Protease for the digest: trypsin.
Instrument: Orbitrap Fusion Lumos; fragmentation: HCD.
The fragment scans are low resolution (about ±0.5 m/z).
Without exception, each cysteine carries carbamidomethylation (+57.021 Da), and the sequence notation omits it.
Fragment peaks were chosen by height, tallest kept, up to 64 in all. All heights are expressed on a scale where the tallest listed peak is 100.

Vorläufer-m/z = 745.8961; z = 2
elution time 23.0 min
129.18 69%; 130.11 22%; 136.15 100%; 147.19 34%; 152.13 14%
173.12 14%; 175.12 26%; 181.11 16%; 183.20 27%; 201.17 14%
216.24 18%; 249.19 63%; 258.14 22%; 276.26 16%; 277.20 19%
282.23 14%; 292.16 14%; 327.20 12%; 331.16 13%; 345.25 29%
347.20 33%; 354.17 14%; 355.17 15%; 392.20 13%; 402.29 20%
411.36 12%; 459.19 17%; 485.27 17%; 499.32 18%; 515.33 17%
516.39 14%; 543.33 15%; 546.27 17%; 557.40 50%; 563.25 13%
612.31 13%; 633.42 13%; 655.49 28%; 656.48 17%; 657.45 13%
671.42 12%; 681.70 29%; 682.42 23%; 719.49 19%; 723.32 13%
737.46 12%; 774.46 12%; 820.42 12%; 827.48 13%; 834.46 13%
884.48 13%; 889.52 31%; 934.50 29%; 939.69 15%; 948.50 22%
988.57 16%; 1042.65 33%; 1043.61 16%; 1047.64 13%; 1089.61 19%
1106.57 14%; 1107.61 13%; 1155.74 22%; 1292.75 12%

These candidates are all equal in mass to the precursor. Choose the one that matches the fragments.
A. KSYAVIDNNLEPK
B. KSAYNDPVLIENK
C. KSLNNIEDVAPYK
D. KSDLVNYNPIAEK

D. Matched b and y ion counts: 3 for A, 4 for B, 6 for C and 16 for D.

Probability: 0.99
Peak labels: y1 +K (147.19) | y2 +E (276.26) | y3 +A (347.20) | y5 +PI (557.40) | y6 +N (671.42) | y7 +Y (834.46) | y8 +N (948.50) | y9 +V (1047.64) | b2 +KS (216.24) | b3 +D (331.16) | b5 +LV (543.33) | b7 +NY (820.42) | b8 +N (934.50) | y1-H2O (129.18) | a5 (515.33) | Imm-Y (136.15)